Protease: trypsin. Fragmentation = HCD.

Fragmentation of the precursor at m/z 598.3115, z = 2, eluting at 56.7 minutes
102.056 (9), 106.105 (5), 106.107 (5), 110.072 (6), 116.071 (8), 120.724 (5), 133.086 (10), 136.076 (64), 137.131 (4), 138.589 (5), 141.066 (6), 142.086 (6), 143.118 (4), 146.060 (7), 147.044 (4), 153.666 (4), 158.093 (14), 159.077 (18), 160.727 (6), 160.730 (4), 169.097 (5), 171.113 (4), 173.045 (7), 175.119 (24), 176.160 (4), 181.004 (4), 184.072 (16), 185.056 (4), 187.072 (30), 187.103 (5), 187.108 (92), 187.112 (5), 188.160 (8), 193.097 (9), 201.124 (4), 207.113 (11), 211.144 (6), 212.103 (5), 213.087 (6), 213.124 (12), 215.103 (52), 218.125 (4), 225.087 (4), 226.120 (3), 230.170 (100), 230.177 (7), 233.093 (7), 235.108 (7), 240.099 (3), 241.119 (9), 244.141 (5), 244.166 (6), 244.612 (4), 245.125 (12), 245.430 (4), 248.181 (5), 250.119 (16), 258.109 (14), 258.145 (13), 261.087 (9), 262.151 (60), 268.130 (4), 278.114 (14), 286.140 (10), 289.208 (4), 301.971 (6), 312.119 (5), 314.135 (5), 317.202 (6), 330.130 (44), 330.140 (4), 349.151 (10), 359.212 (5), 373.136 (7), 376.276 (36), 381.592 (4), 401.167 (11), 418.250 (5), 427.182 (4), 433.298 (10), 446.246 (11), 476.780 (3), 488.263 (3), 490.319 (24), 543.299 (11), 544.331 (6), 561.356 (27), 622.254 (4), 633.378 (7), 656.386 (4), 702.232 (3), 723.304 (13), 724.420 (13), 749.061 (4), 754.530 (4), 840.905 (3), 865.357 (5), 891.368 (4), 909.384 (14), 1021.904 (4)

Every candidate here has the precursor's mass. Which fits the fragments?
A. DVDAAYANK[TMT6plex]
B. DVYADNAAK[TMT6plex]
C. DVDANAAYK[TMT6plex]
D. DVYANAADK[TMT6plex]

(A)

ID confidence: 99%
Peak identities: 136.08 (Imm-Y), 187.11 (a2), 215.10 (b2), 230.17 (tag ion), 258.11 (int. DAA), 286.14 (int. VDA), 312.12 (b3-H2O), 330.13 (b3), 349.15 (int. YAN), 376.28 (y1), 401.17 (b4), 490.32 (y2), 544.33 (y3-NH3), 561.36 (y3), 724.42 (y4)